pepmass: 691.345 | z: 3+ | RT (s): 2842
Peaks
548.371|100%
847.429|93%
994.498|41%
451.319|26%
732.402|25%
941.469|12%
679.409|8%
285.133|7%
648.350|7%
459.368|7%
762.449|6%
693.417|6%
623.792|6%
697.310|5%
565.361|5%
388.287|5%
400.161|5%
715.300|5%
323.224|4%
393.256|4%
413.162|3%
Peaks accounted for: 451.319: y1; 548.371: y2; 679.409: y3; 941.469: y5; 732.402: b6; 847.429: b7; 994.498: b8; 623.792: b10^2+; 697.310: b11^2+; 762.449: y4-CH4SO; 285.133: internal-FH; 400.161: internal-DFH
Leading candidate: RVFITDDFHDM(ox)MPK(tmtpro)
Estimated probability: 98%
Modifications: oxidation on M11 and a TMTpro tag on K14
Molecular formula: C86[13C]7H143N21[15N]2O26S2
Monoisotopic mass: 2071.0192 Da
Matched intensity: 88%
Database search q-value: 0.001
From protein: Endoplasmin (HSP90B1, P14625)
Position in protein: 415-428
Species: Homo sapiens
Order not fixed by the main ion series: R1-D6

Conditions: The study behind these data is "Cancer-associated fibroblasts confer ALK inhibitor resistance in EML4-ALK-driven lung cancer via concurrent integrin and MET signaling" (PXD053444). Biological source: Homo sapiens. Conditions of this sample: run type: fraction series; extract: whole proteome (no phospho-enrichment); tmt channels: vehicle (DMSO) or ALK inhibitor (AL1), monoculture or coculture with fibroblasts, 4 replicates each; fraction: 10. Protease for the digest: trypsin. The measurements were made on Q Exactive.